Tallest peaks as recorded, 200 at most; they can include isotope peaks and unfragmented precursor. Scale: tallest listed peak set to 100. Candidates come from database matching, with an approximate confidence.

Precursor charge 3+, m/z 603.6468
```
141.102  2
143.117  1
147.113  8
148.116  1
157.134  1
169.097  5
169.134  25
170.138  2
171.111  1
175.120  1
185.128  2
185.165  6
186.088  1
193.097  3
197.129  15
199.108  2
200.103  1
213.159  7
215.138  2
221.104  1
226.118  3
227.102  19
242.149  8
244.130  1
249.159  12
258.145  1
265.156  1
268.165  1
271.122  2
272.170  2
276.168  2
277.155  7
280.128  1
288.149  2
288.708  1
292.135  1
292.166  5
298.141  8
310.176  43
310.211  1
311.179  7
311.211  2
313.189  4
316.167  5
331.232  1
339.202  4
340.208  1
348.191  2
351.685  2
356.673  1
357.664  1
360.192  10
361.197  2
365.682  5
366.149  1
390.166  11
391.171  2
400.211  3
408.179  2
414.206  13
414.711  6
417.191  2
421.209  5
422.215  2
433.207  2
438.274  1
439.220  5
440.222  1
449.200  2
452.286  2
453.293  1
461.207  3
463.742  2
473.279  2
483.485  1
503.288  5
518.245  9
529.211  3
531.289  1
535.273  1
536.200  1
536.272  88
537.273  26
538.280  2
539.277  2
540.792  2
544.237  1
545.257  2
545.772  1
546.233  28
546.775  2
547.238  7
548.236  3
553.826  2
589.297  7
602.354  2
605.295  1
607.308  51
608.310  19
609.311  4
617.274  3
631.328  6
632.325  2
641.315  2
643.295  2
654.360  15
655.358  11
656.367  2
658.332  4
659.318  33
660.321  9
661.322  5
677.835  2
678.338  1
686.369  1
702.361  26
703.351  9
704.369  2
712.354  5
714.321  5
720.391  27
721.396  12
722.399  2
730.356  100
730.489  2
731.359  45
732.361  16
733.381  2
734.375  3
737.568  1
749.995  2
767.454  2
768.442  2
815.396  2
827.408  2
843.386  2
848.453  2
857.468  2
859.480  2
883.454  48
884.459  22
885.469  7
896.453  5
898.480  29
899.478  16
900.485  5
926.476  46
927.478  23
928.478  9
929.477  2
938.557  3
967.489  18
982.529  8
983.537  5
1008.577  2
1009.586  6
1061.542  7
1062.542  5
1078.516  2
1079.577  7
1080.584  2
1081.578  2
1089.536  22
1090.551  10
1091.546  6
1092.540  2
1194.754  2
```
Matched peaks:
int AP-CO: 141.102
y1: 147.113
y1 isotope: 148.116
int IA-CO: 157.134
int AP: 169.097
int PV-CO: 169.134
int PV-CO isotope: 170.138
int IA: 185.128
int PV: 197.129
int PE-CO: 199.108
int PE: 227.102
int YL-CO: 249.159
int APV: 268.165
b2-NH3: 271.122
int YL: 277.155
int APE-H2O: 280.128
b2: 288.149
y2-H2O: 292.166
int APE: 298.141
y2: 310.176
y2 isotope: 311.179
int YLA: 348.191
b6-H2O++: 356.673
int PVY: 360.192
int PVY isotope: 361.197
b6++: 365.682
int PEY: 390.166
int PEY isotope: 391.171
b7++: 414.206
b7++ isotope: 414.711
b3: 417.191
y3-H2O: 421.209
y3-H2O isotope: 422.215
y3: 439.220
y3 isotope: 440.222
b8++: 463.742
int PVYL: 473.279
b4-NH3: 529.211
y9-H2O++: 531.289
y4: 536.272
y4 isotope: 537.273
y4 2nd isotope: 538.280
b4: 546.233
b4 isotope: 547.238
y5-H2O: 589.297
y5: 607.308
y5 isotope: 608.310
y5 2nd isotope: 609.311
b5: 659.318
b5 isotope: 660.321
b5 2nd isotope: 661.322
a6: 702.361
y6: 720.391
y6 isotope: 721.396
y6 2nd isotope: 722.399
b6: 730.356
b6 isotope: 731.359
b6 2nd isotope: 732.361
b7: 827.408
y7: 883.454
y7 isotope: 884.459
y7 2nd isotope: 885.469
a8: 898.480
a8 isotope: 899.478
a8 2nd isotope: 900.485
b8: 926.476
b8 isotope: 927.478
b8 2nd isotope: 928.478
b8 3rd isotope: 929.477
y8: 982.529
y8 isotope: 983.537
a9: 1061.542
a9 isotope: 1062.542
y9: 1079.577
y9 isotope: 1080.584
y9 2nd isotope: 1081.578
b9: 1089.536
Match: MREEIAPVYLAPEYK
Certainty: near certain
PTMs: none | Chemical formula: C83H129N19O24S | Precursor error: +0.4 ppm | Bonds covered: 13 of 14 | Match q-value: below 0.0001 | Protein match: Acetyl-CoA acyltransferase (B9G79_09880, A0A1Z3N8S5) | Residues: 232-246 | Species: Bdellovibrio bacteriovorus | Neutral mass: 1807.919 Da | Residues whose order the peaks leave open: M1-R2

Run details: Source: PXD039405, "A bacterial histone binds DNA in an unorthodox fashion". Recorded for this sample: organism: Bdellovibrio bacteriovorus; material: cells; extract: whole cell extract; method: Q Exactive, HCD, 120 min gradient. The sample was digested using trypsin. The data were collected using HCD fragmentation.